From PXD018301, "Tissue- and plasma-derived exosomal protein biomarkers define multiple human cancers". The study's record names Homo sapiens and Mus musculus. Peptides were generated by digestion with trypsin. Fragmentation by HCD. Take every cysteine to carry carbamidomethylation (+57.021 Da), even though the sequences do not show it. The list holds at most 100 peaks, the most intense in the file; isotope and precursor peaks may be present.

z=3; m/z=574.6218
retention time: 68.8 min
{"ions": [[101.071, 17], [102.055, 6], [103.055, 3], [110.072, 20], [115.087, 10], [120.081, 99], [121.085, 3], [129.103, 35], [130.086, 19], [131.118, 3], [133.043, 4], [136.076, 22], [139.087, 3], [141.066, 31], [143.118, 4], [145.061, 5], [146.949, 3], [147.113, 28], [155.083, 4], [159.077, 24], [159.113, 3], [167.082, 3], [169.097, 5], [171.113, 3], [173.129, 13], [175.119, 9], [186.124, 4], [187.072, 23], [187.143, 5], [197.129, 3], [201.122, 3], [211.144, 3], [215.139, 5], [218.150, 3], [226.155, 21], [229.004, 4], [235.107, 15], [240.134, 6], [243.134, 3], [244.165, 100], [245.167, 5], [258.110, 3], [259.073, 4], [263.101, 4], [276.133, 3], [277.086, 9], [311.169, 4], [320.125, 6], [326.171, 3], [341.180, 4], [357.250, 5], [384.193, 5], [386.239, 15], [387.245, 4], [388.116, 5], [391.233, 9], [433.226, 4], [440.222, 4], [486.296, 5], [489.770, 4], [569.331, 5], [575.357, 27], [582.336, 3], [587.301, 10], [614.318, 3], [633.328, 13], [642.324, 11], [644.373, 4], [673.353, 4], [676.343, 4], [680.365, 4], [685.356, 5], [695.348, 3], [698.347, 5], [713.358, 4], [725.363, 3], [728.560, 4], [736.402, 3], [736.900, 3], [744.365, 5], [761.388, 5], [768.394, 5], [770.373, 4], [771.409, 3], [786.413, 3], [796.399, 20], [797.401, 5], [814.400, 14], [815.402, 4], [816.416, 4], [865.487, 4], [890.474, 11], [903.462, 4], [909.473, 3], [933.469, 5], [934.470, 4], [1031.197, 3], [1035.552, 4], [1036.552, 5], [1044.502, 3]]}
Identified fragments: 147.113 y1; 244.165 y2; 357.250 y3; 486.296 y4; 633.328 y5; 761.388 y6; 768.394 y13²⁺; 187.072 b2; 258.110 b3; 642.324 b6; 713.358 b7; 814.400 b8; 129.103 y1-H2O; 130.086 y1-NH3; 226.155 y2-H2O; 569.331 y5-CH4SO; 744.365 y6-NH3; 736.402 y13-CH4SO²⁺; 695.348 b7-H2O; 796.399 b8-H2O; 159.077 a2; 786.413 a8; 143.118 int. AV-CO; 171.113 int. AV; 211.144 int. LP; 215.139 int. EL-CO; 243.134 int. EL; 259.073 int. M(ox)E-H2O; 276.133 int. FQ; 277.086 int. M(ox)E; 101.071 immonium Q; 102.055 immonium E; 120.081 immonium F; 121.085 immonium F 13C; 245.167 y2 13C; 736.900 y13-CH4SO²⁺ 13C; 797.401 b8-H2O 13C; 815.402 b8 13C
Peptide candidates: {"ADAVREATFQM(ox)ELPK": "confident"}
Modified residues: oxidation on M11; Calculated mass: 1720.8454 Da; Precursor mass error: -1.1 ppm; Cleavages seen: 11 of 14; Source protein: Inter-alpha-trypsin inhibitor heavy chain H4 (ITIH4, Q3T052); Location: 62-76; Species: Bos taurus; Order not fixed by the main ion series: A1-D2, V4-E6